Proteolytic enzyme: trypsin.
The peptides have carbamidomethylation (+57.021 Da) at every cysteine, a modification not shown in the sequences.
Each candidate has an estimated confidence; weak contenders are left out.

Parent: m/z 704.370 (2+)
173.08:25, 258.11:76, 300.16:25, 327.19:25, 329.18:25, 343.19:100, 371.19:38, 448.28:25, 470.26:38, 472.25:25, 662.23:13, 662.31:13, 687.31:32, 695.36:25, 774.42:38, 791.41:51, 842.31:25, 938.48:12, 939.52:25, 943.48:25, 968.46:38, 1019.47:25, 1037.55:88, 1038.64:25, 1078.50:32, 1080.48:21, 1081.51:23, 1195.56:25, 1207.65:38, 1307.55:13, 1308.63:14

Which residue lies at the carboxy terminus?
Lysine, symbol K.

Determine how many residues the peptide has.
A total of 13 residues.

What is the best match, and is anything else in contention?
AEGIVFNTQSTIK (0.99)

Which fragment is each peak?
{"258.11": "b3", "371.19": "b4", "448.28": "y4", "470.26": "b5", "695.36": "p-H2O^2", "791.41": "y7", "938.48": "y8", "1037.55": "y9", "1207.65": "y11"}

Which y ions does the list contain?
y4, y7, y8, y9 and y11.